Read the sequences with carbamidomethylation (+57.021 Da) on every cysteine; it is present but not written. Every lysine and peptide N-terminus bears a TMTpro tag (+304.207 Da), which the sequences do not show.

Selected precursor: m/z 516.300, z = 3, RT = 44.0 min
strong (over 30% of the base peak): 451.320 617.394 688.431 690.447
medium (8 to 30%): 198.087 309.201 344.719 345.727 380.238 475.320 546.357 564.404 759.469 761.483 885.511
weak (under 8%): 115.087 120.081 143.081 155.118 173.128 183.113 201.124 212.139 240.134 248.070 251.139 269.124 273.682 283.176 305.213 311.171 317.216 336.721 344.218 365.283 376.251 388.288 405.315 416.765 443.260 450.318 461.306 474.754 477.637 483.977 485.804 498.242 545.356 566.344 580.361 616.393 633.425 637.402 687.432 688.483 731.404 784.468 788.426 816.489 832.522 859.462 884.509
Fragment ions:
mz,ion
451.32,y1 +K
564.40,y2 +L
731.40,y3 +S[+79.9663]
788.43,y4 +G
859.46,y5 +A
376.25,b1 +A
475.32,b2 +V
546.36,b3 +A
617.39,b4 +A
688.43,b5 +A
759.47,b6 +A
816.49,b7 +G
633.43,y3-H3PO4
317.22,y3-H3PO4++
690.45,y4-H3PO4
345.73,y4-H3PO4++
761.48,y5-H3PO4
832.52,y6-H3PO4
416.77,y6-H3PO4++
885.51,b8-H3PO4
115.09,internal AA-CO
143.08,internal AA
305.21,tag ion
Ranking:
#1 AVAAAAGS[+79.9663]LK (confidence 99%)
Mods: phosphorylation on S8
Elemental formula: C53[13C]14H118N13[15N]4O21P
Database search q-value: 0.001
Taxon: Mus musculus
Measured neutral mass: 1545.878 Da
Residues the ladder does not order: none

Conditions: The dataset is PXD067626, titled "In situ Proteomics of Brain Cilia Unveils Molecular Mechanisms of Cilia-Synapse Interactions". Taxon: Mus musculus. Sample details: extract: streptavidin-enriched biotinylated proteins. For digestion, trypsin was used. The spectra were recorded with HCD fragmentation.